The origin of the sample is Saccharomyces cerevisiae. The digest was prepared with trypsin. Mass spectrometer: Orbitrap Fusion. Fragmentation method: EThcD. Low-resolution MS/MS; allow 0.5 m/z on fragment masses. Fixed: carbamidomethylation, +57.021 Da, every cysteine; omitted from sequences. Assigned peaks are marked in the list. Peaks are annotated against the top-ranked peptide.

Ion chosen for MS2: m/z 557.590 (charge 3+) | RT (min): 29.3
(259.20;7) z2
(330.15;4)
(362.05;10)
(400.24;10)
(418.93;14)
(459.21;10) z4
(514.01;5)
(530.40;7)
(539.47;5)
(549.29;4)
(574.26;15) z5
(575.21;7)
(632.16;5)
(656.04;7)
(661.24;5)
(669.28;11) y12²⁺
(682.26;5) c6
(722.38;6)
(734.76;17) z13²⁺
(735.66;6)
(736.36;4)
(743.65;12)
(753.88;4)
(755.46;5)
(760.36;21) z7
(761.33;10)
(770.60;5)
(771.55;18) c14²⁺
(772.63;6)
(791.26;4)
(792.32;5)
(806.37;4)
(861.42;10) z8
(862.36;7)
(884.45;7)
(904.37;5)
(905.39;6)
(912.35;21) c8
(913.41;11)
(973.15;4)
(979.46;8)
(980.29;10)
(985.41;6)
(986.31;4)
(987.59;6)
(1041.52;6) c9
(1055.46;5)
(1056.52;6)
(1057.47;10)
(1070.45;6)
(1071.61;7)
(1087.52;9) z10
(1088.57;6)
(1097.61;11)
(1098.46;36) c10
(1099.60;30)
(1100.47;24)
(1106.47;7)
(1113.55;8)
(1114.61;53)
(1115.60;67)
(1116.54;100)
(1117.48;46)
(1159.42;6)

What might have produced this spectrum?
{"ADFYAPETEGDEAKK": 0.99}

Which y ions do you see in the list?
y12.

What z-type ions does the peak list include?
z2, z4, z5, z7, z8, z10 and z13.

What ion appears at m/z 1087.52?
Identity of m/z 1087.52: z10 - the last 10 residues (PETEGDEAKK), charge 1+.

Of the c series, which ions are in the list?
c6, c8, c9, c10 and c14.